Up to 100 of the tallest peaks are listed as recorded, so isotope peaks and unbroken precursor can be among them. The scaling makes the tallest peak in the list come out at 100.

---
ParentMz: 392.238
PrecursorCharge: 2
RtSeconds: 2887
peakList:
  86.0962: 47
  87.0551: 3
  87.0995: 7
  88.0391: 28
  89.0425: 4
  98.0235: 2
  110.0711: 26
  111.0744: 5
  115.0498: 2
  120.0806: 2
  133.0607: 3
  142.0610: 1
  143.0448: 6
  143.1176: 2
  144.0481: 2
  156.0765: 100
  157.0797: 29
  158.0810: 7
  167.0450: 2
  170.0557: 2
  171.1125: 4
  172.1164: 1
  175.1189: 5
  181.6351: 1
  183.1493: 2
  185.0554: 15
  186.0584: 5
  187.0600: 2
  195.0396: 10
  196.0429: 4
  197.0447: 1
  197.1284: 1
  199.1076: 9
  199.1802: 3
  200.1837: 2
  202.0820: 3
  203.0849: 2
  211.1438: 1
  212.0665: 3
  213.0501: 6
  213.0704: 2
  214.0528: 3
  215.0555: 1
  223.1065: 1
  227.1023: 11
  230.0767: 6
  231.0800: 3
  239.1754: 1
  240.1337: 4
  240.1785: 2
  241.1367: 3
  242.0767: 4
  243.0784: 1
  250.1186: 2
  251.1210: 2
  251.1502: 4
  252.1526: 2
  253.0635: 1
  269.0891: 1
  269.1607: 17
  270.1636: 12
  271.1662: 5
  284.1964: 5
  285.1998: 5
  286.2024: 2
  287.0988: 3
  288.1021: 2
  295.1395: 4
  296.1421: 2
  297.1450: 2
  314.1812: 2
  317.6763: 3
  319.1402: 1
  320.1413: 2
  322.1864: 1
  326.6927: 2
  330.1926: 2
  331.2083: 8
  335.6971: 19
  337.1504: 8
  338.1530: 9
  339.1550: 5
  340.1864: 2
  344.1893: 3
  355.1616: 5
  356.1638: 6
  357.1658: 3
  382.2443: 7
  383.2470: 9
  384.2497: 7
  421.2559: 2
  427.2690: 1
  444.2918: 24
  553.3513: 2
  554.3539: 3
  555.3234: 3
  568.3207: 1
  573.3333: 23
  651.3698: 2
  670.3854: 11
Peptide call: LPEIGVR (95%)
Modifications: none; Elemental formula: C35H62N10O10; Cleavages seen: 5 of 6; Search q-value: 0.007
Assignments:
175.1189	y1
331.2083	y3
444.2918	y4
573.3333	y5
670.3854	y6
335.6971	y6++
211.1438	b2
340.1864	b3
314.1812	y3-NH3
427.2690	y4-NH3
555.3234	y5-H2O
326.6927	y6-H2O++
183.1493	a2
86.0962	immonium L/I
87.0995	immonium L/I isotope

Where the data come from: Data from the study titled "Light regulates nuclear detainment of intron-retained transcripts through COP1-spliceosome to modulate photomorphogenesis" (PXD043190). The sample was taken from Arabidopsis thaliana. Protein digestion was performed with trypsin. Setup: Orbitrap Fusion, HCD.